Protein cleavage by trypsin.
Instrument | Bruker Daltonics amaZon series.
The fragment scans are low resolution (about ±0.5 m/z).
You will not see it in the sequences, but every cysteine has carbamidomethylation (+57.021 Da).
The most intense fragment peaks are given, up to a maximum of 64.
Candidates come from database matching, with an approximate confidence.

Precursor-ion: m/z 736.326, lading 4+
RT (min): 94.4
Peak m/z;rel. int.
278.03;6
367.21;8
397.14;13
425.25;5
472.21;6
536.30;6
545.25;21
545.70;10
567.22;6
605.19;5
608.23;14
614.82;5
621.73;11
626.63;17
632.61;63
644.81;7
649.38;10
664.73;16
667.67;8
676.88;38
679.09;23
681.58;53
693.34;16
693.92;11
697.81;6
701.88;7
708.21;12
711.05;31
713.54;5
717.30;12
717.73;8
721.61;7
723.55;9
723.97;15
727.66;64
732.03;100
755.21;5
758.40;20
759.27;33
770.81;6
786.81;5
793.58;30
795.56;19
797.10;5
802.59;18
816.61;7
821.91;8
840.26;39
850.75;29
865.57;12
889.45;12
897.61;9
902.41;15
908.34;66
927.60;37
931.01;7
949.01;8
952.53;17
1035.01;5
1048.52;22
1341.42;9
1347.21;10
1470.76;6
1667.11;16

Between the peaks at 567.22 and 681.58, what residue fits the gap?
gap=114.36; residue=asparagine (N); residue mass=114.04

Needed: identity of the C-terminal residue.
Arginine, R.

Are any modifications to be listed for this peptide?
Nope.

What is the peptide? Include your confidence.
GYGFIEHEDGHDIFVHHSAINSTGFR [almost certain, 99%]

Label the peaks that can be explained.
b3 (278.03) | b4 (425.25) | y10^2+ (545.25) | y5 (567.22) | b11^2+ (621.73) | y17^3+ (632.61) | b6-H2O (649.38) | b17^3+ or y18-H2O^3+ (664.73) | y6 (681.58) | b19^3+ (717.30) | prec-H2O^4+ (732.03) | y14^2+ (793.58) | y21^3+ (802.59) | b22^3+ (821.91) | y22^3+ (840.26) | y15^2+ or b15-NH3^2+ (850.75) | y8 (865.57) | y23^3+ (889.45) | y24^3+ (908.34) | b16^2+ (927.60) | y9 (952.53) | b9 (1048.52) | b13 (1470.76)

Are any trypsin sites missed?
None present.

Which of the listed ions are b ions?
b3, b4, b9, b11, b13, b16, b19 and b22.

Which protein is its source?
Major cold shock protein (cspA2, A0A975BH51), residues 14 to 39.